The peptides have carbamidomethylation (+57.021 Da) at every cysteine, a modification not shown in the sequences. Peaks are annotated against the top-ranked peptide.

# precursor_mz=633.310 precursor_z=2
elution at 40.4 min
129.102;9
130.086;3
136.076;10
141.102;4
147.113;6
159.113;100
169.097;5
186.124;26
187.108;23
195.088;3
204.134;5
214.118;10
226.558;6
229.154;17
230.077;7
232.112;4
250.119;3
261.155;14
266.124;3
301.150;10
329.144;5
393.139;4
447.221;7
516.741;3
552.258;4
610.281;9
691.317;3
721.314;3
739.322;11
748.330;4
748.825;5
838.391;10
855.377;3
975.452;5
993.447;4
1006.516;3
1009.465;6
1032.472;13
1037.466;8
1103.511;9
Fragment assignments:
ion	m/z
y1 +K	147.113
y2 +G	204.134
y3 +G	261.155
b3 +SNV	301.150
y1-H2O	129.102
y1-NH3	130.086
y2-H2O	186.124
y2-NH3	187.108
imm Y	136.076
Interpretation: SNVAAPYGTSGGGK
Posterior probability: 30%
Alternative assignments: SVNAAPYGTSGGGK (confidence 5%)
The order of two neighbouring residues is in doubt.
Precursor neutral mass: 1264.605 Da

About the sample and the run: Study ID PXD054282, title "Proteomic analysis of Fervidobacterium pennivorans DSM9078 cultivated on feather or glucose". The sample under study is from Fervidobacterium pennivorans DSM 9078. Conditions of this sample: strain: DSM 9078; genome: CP003260. Proteins were proteolysed with trypsin. Instrument of acquisition: Orbitrap Exploris 480.